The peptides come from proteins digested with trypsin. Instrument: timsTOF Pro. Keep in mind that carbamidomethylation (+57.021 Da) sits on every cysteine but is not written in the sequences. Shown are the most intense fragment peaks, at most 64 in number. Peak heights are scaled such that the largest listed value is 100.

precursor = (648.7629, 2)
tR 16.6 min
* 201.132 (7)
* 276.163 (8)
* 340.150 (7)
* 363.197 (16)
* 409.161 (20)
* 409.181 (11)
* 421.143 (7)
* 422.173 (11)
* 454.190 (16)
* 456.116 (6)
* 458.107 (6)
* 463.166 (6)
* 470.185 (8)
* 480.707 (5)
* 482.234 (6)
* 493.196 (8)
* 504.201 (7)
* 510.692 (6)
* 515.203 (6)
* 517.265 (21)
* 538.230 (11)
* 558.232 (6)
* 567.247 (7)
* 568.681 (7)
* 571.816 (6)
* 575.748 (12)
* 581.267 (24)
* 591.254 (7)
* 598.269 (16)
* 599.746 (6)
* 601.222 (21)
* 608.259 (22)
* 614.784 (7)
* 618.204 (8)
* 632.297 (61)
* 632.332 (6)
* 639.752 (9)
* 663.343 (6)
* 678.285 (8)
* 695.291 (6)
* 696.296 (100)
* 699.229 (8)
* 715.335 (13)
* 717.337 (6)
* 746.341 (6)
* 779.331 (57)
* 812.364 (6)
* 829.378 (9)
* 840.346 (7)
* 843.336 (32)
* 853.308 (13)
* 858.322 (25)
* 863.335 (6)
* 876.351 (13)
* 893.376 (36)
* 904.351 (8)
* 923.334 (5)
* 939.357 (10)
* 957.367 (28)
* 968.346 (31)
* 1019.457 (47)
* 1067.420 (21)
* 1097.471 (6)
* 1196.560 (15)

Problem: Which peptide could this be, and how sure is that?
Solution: [Gln->pyro-Glu]-QEVNM[Oxidation]DAM[Oxidation]STR (0.99)

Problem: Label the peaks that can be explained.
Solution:
* 276.163 = y2
* 340.150 = b3
* 363.197 = y3
* 422.173 = y7++
* 454.190 = b4
* 470.185 = y8-H2O++
* 493.196 = y4-NH3
* 581.267 = y5
* 601.222 = b5
* 632.297 = y6-CH4SO
* 639.752 = parent-H2O++
* 678.285 = y6-H2O
* 696.296 = y6
* 699.229 = b6-NH3
* 779.331 = y7-CH4SO
* 843.336 = y7
* 893.376 = y8-CH4SO
* 939.357 = y8-H2O
* 957.367 = y8

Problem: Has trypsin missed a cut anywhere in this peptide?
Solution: Zero.

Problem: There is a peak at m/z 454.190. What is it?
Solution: The signal at m/z 454.190 is annotated b4: the first 4 residues (QEVN), charge 1+.

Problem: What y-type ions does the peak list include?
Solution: y2, y3, y5, y6, y7 and y8.

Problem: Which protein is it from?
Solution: Complement C3 (LOC110517348, A0A8C7PBV1, Oncorhynchus mykiss), residues 888 to 898; the same sequence is also encoded elsewhere (other genes: 9).